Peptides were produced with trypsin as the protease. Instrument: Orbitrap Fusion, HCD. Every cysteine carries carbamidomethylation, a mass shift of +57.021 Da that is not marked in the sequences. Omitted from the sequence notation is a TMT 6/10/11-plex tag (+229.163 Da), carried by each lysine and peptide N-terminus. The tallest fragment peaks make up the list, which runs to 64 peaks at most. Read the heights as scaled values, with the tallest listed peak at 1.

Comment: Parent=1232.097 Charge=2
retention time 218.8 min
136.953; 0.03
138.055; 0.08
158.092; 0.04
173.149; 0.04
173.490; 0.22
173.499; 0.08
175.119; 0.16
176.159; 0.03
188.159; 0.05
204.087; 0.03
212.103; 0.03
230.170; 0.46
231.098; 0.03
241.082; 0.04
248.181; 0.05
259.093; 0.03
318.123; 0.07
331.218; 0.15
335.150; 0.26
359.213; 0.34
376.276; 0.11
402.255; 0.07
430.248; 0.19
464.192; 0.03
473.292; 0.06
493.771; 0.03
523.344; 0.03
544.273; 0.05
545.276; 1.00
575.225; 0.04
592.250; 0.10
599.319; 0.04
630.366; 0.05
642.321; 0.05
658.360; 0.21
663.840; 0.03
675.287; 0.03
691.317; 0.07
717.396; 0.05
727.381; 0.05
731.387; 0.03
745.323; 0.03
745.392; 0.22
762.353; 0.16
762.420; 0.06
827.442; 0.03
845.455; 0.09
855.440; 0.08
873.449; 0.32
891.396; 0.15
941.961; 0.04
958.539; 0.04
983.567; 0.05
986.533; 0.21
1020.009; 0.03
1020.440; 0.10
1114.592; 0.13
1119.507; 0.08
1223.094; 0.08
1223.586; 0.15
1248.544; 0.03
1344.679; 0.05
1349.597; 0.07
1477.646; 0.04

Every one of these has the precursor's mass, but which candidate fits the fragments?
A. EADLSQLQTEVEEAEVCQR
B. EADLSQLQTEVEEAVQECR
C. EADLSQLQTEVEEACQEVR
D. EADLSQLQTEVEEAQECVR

B, namely EADLSQLQTEVEEAVQECR.

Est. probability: 0.99
Annotation:
y1-NH3 158.092
y1 175.119
intact tag 230.170
int(TE) 231.098
int(EE-H2O) 241.082
int(EE) 259.093
y2-NH3 318.123
a1 331.218
y2 335.150
b1 359.213
a2 402.255
b2 430.248
y3 464.192
b3 545.276
y4-NH3 575.225
y4 592.250
a4 630.366
b4 658.360
y5 691.317
a5 717.396
b5-H2O 727.381
y6-NH3 745.323
b5 745.392
y6 762.353
a6 845.455
b6-H2O 855.440
b6 873.449
y7 891.396
a7 958.539
b7 986.533
y8 1020.440
b8 1114.592
y9 1119.507
p-H2O^2 1223.094
p-NH3^2 1223.586
y10 1248.544
b10 1344.679
y11 1349.597
y12 1477.646